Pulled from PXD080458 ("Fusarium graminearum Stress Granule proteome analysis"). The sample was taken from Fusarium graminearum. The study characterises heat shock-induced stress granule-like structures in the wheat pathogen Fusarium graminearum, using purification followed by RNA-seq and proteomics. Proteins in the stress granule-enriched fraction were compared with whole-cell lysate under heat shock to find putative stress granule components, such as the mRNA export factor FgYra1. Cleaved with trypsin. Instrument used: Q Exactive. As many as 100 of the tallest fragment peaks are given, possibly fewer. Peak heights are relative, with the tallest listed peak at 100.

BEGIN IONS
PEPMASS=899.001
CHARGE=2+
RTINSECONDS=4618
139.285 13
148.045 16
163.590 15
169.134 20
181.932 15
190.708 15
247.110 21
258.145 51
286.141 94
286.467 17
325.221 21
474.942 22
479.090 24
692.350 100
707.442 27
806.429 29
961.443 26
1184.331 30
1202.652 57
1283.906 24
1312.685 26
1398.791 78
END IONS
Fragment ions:
y5: 692.350
y10: 1202.652
y12 +PV: 1398.791
b3 +DGL: 286.141
a3: 258.145
Interpretation: DGLLPVGVQILPDWFK
Match probability: 90%
Mods: none
Molecular formula: C87H133N19O22
Intensity explained: 51%
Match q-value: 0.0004